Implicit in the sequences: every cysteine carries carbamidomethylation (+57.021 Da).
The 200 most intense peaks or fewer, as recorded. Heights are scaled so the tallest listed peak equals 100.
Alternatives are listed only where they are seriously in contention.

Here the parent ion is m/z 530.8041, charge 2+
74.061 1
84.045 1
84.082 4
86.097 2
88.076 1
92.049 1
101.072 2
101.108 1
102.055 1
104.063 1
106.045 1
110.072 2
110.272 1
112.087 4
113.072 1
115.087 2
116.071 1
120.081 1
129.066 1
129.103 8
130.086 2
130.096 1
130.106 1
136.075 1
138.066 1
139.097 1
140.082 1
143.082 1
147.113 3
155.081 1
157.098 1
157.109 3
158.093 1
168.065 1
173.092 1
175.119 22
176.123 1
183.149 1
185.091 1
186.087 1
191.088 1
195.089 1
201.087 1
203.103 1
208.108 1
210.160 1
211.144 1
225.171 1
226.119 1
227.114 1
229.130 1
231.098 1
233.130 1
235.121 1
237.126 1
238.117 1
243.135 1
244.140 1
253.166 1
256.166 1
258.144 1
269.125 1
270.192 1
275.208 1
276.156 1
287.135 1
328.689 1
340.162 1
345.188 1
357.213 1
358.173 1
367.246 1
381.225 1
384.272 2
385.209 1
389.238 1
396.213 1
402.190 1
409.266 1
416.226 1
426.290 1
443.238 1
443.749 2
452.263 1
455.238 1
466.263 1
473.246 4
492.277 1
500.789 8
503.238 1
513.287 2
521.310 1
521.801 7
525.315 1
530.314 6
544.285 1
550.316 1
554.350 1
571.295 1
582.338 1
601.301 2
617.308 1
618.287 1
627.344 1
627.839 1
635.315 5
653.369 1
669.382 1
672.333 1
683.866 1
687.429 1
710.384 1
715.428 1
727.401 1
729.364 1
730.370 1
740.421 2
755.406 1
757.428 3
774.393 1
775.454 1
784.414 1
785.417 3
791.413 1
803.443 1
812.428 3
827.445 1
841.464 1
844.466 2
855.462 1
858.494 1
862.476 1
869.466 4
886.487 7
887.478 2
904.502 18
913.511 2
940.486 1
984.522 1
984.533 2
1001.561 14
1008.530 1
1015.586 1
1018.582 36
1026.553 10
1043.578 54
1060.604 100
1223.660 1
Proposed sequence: RLRPYAER (highly likely, 90%)
Modified residues: none; Calculated monoisotopic mass: 1059.5938 Da; Explained intensity: 46%; Bond coverage: 4 of 7; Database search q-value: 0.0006; Protein match: Large ribosomal subunit protein bL17 (rplQ, A0ABY3Z470); Taxon: Streptomyces rimosus; Observed mass: 1059.594 Da; Residues the ladder does not order: P4-E7
Assignments:
84.045 → immonium E-H2O
86.097 → immonium L/I
102.055 → immonium E
112.087 → immonium R-NH3
136.075 → immonium Y
157.109 → y1-H2O
158.093 → y1-NH3
175.119 → y1
176.123 → y1 M+1
253.166 → b2-NH3
270.192 → b2
287.135 → y2-NH3
358.173 → y3-NH3
396.213 → y6 2+
409.266 → b3-NH3
426.290 → b3
443.749 → b7 2+
521.801 → precursor-H2O 2+
617.308 → y5-H2O
618.287 → y5-NH3
635.315 → y5
669.382 → b5-NH3
740.421 → b6-NH3
774.393 → y6-NH3
791.413 → y6
858.494 → a7
869.466 → b7-NH3
886.487 → b7
887.478 → y7-NH3
904.502 → y7
1060.604 → precursor

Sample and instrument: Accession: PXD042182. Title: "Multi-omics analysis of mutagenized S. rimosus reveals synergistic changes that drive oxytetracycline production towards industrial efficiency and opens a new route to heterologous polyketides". The sample originates from Streptomyces rimosus subsp. rimosus. The proteins were cleaved with trypsin. Note that the instrument was Q Exactive HF. Where isotope peaks gave a fragment's charge, it was converted to its singly charged m/z.